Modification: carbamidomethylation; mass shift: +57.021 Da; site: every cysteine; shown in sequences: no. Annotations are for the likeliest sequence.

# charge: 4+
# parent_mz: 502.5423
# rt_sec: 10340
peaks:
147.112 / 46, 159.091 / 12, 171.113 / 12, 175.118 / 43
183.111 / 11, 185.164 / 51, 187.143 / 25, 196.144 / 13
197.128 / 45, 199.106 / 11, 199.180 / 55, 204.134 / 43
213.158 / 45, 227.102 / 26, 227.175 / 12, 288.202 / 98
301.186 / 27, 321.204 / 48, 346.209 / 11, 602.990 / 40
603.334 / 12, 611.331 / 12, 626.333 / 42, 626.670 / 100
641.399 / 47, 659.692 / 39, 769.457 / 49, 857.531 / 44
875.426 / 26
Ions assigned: y1 (147.112); a2 (185.164); b2 (213.158); y7++ (321.204); y4 (346.209); y7 (641.399); y9 (769.457)
Candidates, best first: {"VLLVANGEEVTIGAPVVAGAK": "90%"}
PTMs: none; Calculated monoisotopic mass: 2006.1412 Da; Precursor error: -0.5 ppm; Share of listed intensity explained: 29%; Species: Pseudomonas putida

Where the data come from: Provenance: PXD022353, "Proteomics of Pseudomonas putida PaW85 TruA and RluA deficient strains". The sample material stems from Pseudomonas putida KT2440. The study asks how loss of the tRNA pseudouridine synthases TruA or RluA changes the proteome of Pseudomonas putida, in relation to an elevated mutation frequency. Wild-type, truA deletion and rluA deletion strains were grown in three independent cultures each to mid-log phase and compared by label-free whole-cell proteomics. Protein cleavage by trypsin. The mass spectrometer used for acquisition was LTQ Orbitrap XL.